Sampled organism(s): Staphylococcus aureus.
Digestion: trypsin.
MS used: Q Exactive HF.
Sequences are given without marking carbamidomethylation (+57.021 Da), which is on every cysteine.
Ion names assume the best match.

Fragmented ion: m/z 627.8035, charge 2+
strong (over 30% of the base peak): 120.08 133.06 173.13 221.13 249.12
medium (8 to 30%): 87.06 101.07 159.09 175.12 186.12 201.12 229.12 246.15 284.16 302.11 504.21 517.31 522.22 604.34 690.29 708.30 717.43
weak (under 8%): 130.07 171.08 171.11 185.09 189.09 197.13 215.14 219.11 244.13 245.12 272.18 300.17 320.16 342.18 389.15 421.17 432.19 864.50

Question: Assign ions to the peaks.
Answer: 133.06: y1; 246.15: y2; 249.12: b2; 320.16: b3; 522.22: b5; 708.30: b6; 229.12: y2-NH3; 504.21: b5-H2O; 690.29: b6-H2O; 221.13: a2; 171.08: internal-TS-H2O; 173.13: internal-SL-CO; 189.09: internal-TS; 197.13: internal-LT-H2O; 201.12: internal-SL; 215.14: internal-LT; 219.11: internal-FA; 272.18: internal-WL-CO; 300.17: internal-WL; 302.11: internal-DW; 389.15: internal-SDW; 421.17: internal-FASD; 87.06: immonium N; 120.08: immonium F; 159.09: immonium W

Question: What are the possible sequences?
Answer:
  TFASDWLTSLN, 0.99